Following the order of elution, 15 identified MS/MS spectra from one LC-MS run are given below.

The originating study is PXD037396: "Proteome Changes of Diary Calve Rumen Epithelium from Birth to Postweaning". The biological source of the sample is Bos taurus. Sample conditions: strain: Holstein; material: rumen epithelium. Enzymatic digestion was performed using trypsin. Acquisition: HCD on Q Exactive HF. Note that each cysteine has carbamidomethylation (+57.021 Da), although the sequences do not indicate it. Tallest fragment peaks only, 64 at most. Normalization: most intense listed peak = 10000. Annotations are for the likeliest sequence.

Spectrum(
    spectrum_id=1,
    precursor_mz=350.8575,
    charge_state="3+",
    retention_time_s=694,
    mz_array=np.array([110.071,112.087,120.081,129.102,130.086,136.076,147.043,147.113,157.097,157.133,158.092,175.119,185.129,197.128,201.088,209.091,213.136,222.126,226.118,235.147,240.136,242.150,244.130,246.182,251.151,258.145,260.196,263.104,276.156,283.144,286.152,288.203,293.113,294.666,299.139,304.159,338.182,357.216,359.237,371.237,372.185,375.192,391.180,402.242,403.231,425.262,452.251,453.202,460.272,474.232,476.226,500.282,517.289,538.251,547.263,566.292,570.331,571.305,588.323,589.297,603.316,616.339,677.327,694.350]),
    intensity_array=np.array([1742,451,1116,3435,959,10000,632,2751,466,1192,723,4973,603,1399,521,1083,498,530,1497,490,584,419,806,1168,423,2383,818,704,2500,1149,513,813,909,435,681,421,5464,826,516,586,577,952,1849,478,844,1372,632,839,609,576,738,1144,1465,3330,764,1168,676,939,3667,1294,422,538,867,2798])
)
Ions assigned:
y1 +R	175.12
y2 +Y	338.18
y4 +ID	566.29
y5 +Q	694.35
b3 +IDK	357.22
y1-NH3	158.09
y5-NH3	677.33
int. DKQ	372.19
immonium R-NH3	112.09
immonium Y	136.08
Candidate peptides: {"IDKQIDYR": 0.98}
Theoretical neutral mass: 1049.5506 Da
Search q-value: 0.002
Protein: Desmoplakin (DSP, E1BKT9)

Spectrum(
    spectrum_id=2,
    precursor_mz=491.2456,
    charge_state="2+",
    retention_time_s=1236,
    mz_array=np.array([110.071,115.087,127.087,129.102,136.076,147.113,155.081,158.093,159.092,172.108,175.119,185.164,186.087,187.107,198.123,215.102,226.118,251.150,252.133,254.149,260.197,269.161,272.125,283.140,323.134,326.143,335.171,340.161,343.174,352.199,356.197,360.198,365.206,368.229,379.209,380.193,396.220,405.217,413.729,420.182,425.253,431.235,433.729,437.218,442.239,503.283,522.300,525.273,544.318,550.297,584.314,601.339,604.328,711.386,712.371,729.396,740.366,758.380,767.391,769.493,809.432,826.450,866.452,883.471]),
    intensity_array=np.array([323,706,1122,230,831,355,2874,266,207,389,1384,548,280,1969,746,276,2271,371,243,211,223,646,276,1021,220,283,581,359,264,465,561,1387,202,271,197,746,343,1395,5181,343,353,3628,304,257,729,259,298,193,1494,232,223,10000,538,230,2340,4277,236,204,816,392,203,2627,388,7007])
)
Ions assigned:
y1 +K	147.11
y2 +L	260.20
y5 +GDA	503.28
y6 +T	604.33
y7 +Y	767.39
y8 +V	866.45
y8^2	433.73
b2 +DV	215.10
y1-H2O	129.10
a2	187.11
immonium Y	136.08
Candidate peptides: {"DVYTGDALK": 0.90}
Theoretical neutral mass: 980.4815 Da
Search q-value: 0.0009
Protein: Proteasome subunit beta type-1 (PSMB1, Q2TBX6)

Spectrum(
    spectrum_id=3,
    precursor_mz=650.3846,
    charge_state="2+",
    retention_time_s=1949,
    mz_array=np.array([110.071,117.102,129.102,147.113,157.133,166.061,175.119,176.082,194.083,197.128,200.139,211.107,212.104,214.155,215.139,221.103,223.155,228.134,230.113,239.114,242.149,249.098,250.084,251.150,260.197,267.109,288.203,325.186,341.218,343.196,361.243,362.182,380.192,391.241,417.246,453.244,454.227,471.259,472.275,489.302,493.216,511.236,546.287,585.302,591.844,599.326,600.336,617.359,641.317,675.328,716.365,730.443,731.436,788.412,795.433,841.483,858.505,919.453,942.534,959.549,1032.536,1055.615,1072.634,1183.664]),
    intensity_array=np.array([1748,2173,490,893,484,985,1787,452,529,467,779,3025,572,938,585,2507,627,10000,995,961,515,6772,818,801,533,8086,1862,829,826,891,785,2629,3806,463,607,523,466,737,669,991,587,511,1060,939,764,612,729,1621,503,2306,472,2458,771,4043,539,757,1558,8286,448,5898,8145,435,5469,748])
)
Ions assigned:
y1 +K	147.11
y2 +I	260.20
y3 +T	361.24
y4 +Q	489.30
y5 +Q	617.36
y6 +L	730.44
y7 +Q	858.51
y8 +T	959.55
y9 +I	1072.63
b2 +VQ	228.13
b3 +I	341.22
y1-H2O	129.10
y4-NH3	472.28
y5-NH3	600.34
y7-NH3	841.48
y8-NH3	942.53
y9-NH3	1055.62
y10-NH3	1183.66
y10-H2O^2	591.84
b2-NH3	211.11
a2	200.14
int. QIT-H2O	325.19
int. QIT	343.20
int. QITQ	471.26
Candidate peptides: {"VQITQLQQTIK": 0.99}
Theoretical neutral mass: 1298.7558 Da
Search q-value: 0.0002
Protein: Keratin, type II cytoskeletal 78 (KRT78, A6QNX5)
Further peaks fit a co-eluting peptide: EHLMLEEELR/2 at m/z 649.82, with y1 175.12, b2 267.11, y2 288.20, b3 380.19, y3 417.25, b4 511.24, y4 546.29, y5 675.33, y6 788.41, y7 919.45, y8 1032.54

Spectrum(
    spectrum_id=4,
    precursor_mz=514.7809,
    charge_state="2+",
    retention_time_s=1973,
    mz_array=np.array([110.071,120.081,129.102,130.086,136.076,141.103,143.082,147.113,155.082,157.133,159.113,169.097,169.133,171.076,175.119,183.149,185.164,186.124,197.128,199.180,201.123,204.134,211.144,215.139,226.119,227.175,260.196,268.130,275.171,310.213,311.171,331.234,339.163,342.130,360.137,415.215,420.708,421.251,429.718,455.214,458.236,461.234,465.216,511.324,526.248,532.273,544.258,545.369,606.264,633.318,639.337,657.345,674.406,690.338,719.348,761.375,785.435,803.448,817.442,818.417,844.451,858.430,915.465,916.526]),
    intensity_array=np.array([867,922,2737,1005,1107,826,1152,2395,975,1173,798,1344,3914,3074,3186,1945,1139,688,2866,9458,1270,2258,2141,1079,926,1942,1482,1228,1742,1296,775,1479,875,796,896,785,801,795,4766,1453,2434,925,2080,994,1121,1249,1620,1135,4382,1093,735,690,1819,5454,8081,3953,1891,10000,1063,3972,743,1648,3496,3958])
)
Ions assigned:
y1 +R	175.12
y5	606.26
y6 +L	719.35
y7 +V	818.42
y8 +P	915.47
y8^2	458.24
b2 +LP	211.14
b3 +V	310.21
a2	183.15
Candidate peptides: {"LPVLGCVDR": 0.99}
Theoretical neutral mass: 1027.5485 Da
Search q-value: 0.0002
Protein: Lymphocyte antigen 6 complex locus protein G6c (LY6G6C, A0JNL5)

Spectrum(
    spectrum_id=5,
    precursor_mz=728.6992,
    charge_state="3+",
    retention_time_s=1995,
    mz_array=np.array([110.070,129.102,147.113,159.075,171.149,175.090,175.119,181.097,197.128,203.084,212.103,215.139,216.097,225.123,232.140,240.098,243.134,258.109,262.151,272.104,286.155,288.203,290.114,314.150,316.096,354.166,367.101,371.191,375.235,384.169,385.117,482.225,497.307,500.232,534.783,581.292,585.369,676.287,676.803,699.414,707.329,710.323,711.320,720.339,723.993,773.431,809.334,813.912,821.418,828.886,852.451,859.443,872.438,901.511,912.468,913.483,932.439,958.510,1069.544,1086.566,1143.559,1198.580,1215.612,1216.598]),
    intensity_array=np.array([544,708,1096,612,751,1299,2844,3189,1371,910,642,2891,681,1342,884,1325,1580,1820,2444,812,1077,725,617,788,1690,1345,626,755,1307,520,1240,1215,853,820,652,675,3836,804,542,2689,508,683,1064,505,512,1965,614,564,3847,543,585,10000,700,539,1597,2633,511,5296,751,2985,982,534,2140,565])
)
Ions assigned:
y1 +R	175.12
y2 +S	262.15
y3 +L	375.24
y7	773.43
y17^2	912.47
b2 +MA	203.08
b3 +S	290.11
b3-H2O	272.10
a2	175.09
Candidate peptides: {"MASAPTSYGNTTTKPMGLLSR": 0.90}
Theoretical neutral mass: 2183.0715 Da
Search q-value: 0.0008
Protein: Sec1 family domain-containing protein 1 (SCFD1, A0AAA9RXC4)

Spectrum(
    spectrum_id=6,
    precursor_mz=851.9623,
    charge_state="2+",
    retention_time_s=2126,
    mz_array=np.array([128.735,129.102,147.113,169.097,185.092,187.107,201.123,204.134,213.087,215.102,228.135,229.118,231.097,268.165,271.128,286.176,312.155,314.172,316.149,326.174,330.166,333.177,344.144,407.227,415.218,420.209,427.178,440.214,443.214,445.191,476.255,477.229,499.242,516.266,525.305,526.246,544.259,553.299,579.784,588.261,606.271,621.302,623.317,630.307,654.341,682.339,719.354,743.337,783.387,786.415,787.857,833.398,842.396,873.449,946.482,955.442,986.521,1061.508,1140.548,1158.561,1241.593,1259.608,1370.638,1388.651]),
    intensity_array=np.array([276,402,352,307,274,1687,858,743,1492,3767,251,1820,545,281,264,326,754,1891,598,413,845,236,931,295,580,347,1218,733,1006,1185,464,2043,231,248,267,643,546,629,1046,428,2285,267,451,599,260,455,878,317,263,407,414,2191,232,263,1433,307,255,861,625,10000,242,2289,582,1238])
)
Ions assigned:
y1 +K	147.11
y3 +PY	407.23
y7	786.42
y8 +S	873.45
y9 +L	986.52
y1-H2O	129.10
Candidate peptides: {"KINDFVLSPGPQPYK": 0.90}
Theoretical neutral mass: 1701.9090 Da
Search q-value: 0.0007
Protein: Eukaryotic translation initiation factor 2A (EIF2A, A0AAA9SB04)
Further peaks fit a co-eluting peptide: VDVETPDINIEGSEGK/2 at m/z 851.41, with y2 204.13, b2 215.10, b3 314.17, y3 333.18, y4 420.21, b4 443.21, y5 477.23, b5 544.26, y6 606.27, y7 719.35, y8 833.40, y9 946.48, y10 1061.51, y11 1158.56, y12 1259.61, y13 1388.65

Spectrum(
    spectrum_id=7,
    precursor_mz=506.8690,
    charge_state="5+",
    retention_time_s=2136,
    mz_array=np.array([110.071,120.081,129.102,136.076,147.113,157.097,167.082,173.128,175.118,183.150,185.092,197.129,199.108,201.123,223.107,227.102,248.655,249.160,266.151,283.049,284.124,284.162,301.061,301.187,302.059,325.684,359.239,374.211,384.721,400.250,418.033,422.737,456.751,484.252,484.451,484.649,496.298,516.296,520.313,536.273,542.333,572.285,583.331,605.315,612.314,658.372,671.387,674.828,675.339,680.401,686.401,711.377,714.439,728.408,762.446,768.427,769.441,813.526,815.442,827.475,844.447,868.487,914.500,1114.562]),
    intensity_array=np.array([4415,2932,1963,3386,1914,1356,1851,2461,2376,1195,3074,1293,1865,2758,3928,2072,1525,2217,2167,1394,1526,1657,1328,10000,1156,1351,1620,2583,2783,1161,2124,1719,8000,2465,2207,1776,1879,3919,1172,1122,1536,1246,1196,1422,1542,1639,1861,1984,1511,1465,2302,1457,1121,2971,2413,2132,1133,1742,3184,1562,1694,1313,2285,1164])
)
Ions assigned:
y1 +R	175.12
y3 +LA	359.24
y4 +H	496.30
y4^2	248.66
y8	868.49
y10 +DM	1114.56
y12^2 +PH	674.83
y22^5	484.25
b11-NH3^2	583.33
a2	183.15
immonium H	110.07
immonium F	120.08
y22^5 M+1	484.45
y22^5 M+2	484.65
Candidate peptides: {"LPEGLRPPPPQPHDMGPAFHLAR": 0.90}
Theoretical neutral mass: 2529.3063 Da
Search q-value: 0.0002
Protein: Homeobox protein (PITX1, A0AAA9T6E0)

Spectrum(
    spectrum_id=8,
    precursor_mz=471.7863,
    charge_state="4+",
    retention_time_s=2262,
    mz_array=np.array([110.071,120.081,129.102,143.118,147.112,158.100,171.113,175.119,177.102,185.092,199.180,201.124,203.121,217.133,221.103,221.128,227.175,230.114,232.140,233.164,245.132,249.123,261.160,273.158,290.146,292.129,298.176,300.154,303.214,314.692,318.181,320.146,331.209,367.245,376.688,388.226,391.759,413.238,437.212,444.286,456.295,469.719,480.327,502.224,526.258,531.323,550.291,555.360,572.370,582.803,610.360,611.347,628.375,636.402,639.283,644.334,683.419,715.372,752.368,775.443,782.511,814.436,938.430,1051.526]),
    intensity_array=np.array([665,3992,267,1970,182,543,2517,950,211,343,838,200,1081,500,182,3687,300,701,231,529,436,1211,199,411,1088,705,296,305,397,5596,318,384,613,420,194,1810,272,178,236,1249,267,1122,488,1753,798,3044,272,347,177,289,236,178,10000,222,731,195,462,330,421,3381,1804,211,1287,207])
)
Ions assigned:
y1 +R	175.12
y2 +K	303.21
y5 +PED	644.33
y6 +A	715.37
y7 +V	814.44
b3 +RPL	367.25
b4 +I	480.33
immonium H	110.07
Candidate peptides: {"RPLILQLVHVAPEDKR": 0.90}
Theoretical neutral mass: 1883.1105 Da
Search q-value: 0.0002
Protein: Dynamin-1-like protein (DNM1L, Q2KIA5)
Further peaks fit a co-eluting peptide: TFIIGELHPDDR/3 at m/z 471.58, with b2 249.12, y2 290.15, y4 502.22, y5 639.28, y6 752.37, y8 938.43

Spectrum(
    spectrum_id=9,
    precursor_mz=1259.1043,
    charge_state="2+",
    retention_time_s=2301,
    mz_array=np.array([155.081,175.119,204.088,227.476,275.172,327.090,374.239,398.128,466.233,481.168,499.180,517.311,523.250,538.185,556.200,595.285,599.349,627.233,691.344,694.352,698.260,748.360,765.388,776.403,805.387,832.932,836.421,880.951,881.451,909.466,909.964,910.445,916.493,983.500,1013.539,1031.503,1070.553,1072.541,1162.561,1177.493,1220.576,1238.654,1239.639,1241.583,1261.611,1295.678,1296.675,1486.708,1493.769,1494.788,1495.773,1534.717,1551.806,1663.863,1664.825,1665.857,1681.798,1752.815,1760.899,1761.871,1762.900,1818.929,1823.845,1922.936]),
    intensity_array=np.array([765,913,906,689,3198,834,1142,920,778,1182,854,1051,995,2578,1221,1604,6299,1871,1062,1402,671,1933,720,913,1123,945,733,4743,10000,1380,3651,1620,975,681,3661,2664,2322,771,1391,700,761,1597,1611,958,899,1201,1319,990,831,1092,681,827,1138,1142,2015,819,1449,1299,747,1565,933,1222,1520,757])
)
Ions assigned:
y1 +R	175.12
y5	517.31
y8 +GSD	776.40
y11 +PAS	1031.50
y13 +TE	1261.61
y15 +CL	1534.72
y16 +F	1681.80
y17 +A	1752.82
y18 +A	1823.85
y19 +V	1922.94
b6	595.29
b7 +V	694.35
b8 +A	765.39
b9 +A	836.42
b10 +F	983.50
b14	1486.71
Candidate peptides: {"LASGEHVAAFCLTEPASGSDAASIR": 0.90}
Theoretical neutral mass: 2516.1966 Da
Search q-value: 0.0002
Protein: Complex I assembly factor ACAD9, mitochondrial (ACAD9, A0A3Q1MP25)

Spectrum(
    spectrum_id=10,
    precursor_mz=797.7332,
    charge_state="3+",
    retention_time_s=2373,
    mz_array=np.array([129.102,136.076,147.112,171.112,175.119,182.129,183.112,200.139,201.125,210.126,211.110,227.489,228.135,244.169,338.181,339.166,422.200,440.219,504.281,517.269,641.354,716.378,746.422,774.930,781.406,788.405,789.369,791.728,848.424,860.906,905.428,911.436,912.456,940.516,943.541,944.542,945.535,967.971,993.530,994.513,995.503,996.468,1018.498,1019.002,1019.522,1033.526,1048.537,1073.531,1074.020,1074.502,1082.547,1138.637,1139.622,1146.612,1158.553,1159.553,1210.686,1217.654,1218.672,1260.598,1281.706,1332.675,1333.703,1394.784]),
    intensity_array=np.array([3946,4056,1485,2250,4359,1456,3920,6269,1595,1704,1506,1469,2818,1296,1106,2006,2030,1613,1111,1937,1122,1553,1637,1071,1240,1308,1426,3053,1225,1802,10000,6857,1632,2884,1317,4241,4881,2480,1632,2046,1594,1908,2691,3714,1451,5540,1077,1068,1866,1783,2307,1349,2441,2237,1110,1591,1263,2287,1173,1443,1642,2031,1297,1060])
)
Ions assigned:
y1 +R	175.12
y4 +SLE	504.28
y7 +TNE	848.42
y8 +G	905.43
y9 +K	1033.53
y9^2	517.27
y10 +L	1146.61
y11 +A	1217.65
y12 +D	1332.68
y13^2 +V	716.38
y15^2 +CE	860.91
y16^2 +T	911.44
y17^2 +L	967.97
y18^2 +T	1018.50
y19^2 +Q	1082.55
b2 +QV	228.14
y19-H2O^2	1073.53
y19-NH3^2	1074.02
b2-H2O	210.13
b2-NH3	211.11
b3-H2O	338.18
b3-NH3	339.17
b4-NH3	440.22
a2	200.14
prec-H2O^3	791.73
int. SL-H2O	183.11
int. SL	201.13
y18^2 M+1	1019.00
Candidate peptides: {"QVQTLTCEVDALKGTNESLER": 0.99}
Theoretical neutral mass: 2390.1748 Da
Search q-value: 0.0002
Protein: Vimentin (VIM, P48616)

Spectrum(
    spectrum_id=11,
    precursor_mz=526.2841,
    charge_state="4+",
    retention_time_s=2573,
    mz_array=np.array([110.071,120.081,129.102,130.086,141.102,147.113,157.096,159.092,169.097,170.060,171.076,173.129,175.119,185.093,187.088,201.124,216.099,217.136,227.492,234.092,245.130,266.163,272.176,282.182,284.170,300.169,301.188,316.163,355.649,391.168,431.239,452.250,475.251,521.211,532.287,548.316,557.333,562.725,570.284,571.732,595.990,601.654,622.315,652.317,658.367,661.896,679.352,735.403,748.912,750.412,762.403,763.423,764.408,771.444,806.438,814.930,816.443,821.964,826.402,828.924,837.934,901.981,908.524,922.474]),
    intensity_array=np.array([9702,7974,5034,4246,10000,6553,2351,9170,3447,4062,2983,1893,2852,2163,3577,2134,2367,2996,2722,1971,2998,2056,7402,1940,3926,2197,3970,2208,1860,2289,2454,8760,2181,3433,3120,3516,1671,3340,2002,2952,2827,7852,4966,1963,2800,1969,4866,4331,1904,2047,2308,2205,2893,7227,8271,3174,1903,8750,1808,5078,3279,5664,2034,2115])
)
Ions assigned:
y1 +K	147.11
y5	557.33
y13^2	771.44
y14^2 +T	821.96
y14^3	548.32
y15^2 +C	901.98
y15^3	601.65
b2 +LW	300.17
y1-H2O	129.10
y1-NH3	130.09
b12-H2O^2	764.41
a2	272.18
int. PAL	282.18
immonium F	120.08
immonium W	159.09
Candidate peptides: {"LWCTSFRPELVRPALEK": 0.90}
Theoretical neutral mass: 2101.1143 Da
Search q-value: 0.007

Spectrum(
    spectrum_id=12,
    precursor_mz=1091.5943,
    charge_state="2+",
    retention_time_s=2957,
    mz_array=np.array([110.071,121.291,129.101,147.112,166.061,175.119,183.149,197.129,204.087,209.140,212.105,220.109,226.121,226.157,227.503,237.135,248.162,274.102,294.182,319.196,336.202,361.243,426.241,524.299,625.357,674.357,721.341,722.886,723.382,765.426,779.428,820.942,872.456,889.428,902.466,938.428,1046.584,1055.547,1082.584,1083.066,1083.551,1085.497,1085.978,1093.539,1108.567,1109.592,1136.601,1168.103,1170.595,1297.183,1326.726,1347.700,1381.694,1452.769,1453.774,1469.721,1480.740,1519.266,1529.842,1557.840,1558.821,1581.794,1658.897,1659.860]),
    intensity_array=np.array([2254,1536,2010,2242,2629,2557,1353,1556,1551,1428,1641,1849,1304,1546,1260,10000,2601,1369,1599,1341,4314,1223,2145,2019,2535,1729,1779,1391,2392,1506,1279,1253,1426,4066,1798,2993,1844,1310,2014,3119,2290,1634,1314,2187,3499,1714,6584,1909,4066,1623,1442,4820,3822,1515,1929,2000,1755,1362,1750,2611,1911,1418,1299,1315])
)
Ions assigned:
y1 +K	147.11
y2 +T	248.16
y3 +L	361.24
y4 +Y	524.30
y5 +T	625.36
y9	1046.58
b4	426.24
b11	1136.60
b13 +PN	1347.70
b13^2	674.36
b14^2 +P	722.89
b15 +I	1557.84
b15^2	779.43
b16 +T	1658.90
y1-H2O	129.10
b16-H2O^2	820.94
b17-H2O^2	902.47
a15	1529.84
prec-H2O^2	1082.58
prec-NH3^2	1083.07
b14^2 M+1	723.38
Candidate peptides: {"RTPAPSPQTSLPNPITYLTK": 0.90}
Theoretical neutral mass: 2181.1794 Da
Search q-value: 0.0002
Protein: NADH dehydrogenase [ubiquinone] 1 beta subcomplex subunit 10 (NDUFB10, Q02373)

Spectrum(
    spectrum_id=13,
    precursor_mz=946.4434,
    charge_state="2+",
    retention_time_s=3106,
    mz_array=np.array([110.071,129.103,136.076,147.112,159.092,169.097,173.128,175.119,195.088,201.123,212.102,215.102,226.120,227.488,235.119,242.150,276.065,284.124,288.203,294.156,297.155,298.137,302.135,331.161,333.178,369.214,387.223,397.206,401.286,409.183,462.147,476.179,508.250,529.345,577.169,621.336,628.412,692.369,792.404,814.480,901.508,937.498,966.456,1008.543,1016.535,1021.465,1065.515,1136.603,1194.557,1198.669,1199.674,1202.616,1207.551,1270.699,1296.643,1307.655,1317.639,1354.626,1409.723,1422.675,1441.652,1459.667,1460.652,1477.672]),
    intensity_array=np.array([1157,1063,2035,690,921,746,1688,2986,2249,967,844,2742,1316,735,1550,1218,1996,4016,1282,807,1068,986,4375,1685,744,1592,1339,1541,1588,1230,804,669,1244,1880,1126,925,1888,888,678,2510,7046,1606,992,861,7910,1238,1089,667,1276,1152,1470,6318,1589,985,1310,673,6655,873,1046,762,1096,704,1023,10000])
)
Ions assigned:
y1 +R	175.12
y2 +L	288.20
y3 +L	401.29
y4 +Q	529.35
y5 +V	628.41
y7 +GE	814.48
y8 +S	901.51
y9 +D	1016.54
y10 +W	1202.62
y11 +D	1317.64
y12 +C	1477.67
b2 +VD	215.10
b3 +S	302.14
y12-H2O	1459.67
y12-NH3	1460.65
b3-H2O	284.12
b4-H2O	397.21
int. SI-CO	173.13
int. SI	201.12
int. QL	242.15
int. CD	276.07
int. DSIC	476.18
int. CDWD	577.17
immonium W	159.09
Candidate peptides: {"VDSICDWDSGEVQLLR": 0.99}
Theoretical neutral mass: 1890.8782 Da
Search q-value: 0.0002
Protein: Envoplakin (EVPL, E1B9N6)

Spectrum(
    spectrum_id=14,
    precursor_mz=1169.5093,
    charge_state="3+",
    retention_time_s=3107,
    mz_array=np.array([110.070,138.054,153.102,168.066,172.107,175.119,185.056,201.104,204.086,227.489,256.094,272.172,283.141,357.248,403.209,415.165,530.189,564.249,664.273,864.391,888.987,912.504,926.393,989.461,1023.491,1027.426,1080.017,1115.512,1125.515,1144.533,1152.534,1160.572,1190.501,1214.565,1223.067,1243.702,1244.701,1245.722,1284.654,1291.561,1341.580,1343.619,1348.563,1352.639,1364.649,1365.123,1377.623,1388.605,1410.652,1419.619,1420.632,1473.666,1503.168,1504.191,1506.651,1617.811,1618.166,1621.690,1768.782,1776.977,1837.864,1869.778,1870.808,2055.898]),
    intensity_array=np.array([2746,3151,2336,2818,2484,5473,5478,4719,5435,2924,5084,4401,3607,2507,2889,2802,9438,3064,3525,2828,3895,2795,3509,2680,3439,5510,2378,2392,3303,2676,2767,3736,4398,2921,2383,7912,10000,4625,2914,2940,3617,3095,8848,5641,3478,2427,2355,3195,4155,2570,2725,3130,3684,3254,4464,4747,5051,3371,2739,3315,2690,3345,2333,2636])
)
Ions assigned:
y1 +R	175.12
y2 +P	272.17
y3 +M	403.21
y7	926.39
y8 +T	1027.43
y9 +Y	1190.50
y10 +T	1291.56
y11 +G	1348.56
y12 +A	1419.62
y13 +S	1506.65
y14 +D	1621.69
y16 +TF	1869.78
y18 +SV	2055.90
y24^2	1352.64
y27^2 +GED	1503.17
b30^2	1618.17
y24-H2O^2	1343.62
b2-H2O	185.06
b3-H2O	256.09
int. PMGE	415.17
int. PMGED	530.19
immonium H	110.07
y12 M+1	1420.63
Candidate peptides: {"DSAPMGEDPTLSLHSVTFDSAGTYTCEAYMPR": 0.90}
Theoretical neutral mass: 3505.5112 Da
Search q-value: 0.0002
Protein: Basal cell adhesion molecule (BCAM, Q9MZ08)

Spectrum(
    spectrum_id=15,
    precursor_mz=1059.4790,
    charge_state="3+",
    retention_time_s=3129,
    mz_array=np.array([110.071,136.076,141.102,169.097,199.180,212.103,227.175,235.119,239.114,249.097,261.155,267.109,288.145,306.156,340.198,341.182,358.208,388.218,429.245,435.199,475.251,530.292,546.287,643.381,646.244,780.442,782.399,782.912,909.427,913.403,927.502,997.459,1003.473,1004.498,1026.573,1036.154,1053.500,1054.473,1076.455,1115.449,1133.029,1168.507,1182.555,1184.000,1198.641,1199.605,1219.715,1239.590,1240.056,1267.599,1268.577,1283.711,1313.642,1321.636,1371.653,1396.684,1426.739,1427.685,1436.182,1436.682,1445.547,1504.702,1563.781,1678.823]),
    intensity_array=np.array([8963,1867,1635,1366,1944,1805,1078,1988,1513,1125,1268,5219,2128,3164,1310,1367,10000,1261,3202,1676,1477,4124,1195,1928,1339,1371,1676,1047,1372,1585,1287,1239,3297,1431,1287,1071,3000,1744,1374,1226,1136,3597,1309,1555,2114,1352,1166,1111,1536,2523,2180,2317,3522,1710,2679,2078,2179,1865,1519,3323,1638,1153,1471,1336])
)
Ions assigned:
y2 +NK	261.16
y3 +P	358.21
y4 +A	429.25
y5 +T	530.29
y6 +I	643.38
y7 +H	780.44
y8 +F	927.50
y9 +V	1026.57
y11 +GD	1198.64
y12 +D	1313.64
y13 +L	1426.74
y14 +H	1563.78
y14^2	782.40
y15 +D	1678.82
y21^2	1239.59
y25^2	1504.70
b2 +AP	169.10
b3 +H	306.16
b4 +E	435.20
b8	913.40
b9 +Y	1076.46
y3-H2O	340.20
y3-NH3	341.18
b3-H2O	288.15
a2	141.10
prec-H2O^3	1053.50
int. PN	212.10
int. PH	235.12
int. HE-CO	239.11
int. HE-H2O	249.10
int. HE	267.11
immonium H	110.07
immonium Y	136.08
Candidate peptides: {"APHETYDVYCYVDHLDGDVFHITAPNK": 0.99}
Theoretical neutral mass: 3175.4345 Da
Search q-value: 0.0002
Protein: Versican core protein (VCAN, P81282)